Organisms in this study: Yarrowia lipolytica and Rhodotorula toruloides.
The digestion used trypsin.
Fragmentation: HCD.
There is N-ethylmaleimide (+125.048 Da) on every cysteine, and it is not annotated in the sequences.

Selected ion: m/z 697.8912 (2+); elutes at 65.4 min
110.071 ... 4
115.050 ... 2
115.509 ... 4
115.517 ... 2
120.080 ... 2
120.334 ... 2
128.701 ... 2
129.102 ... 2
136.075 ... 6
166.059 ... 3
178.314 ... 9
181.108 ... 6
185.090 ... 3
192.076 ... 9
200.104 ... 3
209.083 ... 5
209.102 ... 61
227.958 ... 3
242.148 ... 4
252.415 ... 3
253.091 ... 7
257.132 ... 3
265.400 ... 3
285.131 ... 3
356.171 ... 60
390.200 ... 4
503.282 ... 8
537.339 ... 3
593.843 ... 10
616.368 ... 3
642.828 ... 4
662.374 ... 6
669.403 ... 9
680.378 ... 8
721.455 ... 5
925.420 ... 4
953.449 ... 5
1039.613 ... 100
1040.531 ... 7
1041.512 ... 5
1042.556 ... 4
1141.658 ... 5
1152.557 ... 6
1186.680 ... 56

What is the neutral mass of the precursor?
Computed: 1393.768 Da. Method: (m/z − 1.00728) × 2.

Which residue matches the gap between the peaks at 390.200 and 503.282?
The interval measures 113.082 and matches leucine or isoleucine (L/I), residue mass 113.084.

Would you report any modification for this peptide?
No, nothing to report.

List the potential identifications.
  AHFPINVIIAGDK (confidence 0.99)

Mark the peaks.
- immonium H, 110.071
- immonium F, 120.080
- y1-H2O, 129.102
- a2, 181.108
- b2, 209.102
- internal IAG, 242.148
- b3, 356.171
- y4, 390.200
- y5, 503.282
- internal PINVI, 537.339
- y11++, 593.843
- y6, 616.368
- y12++, 662.374
- y10, 1039.613
- y11, 1186.680

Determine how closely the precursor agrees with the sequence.
m/z (calc) = 697.8932; error = -2.8 ppm.

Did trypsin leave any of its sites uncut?
None were missed.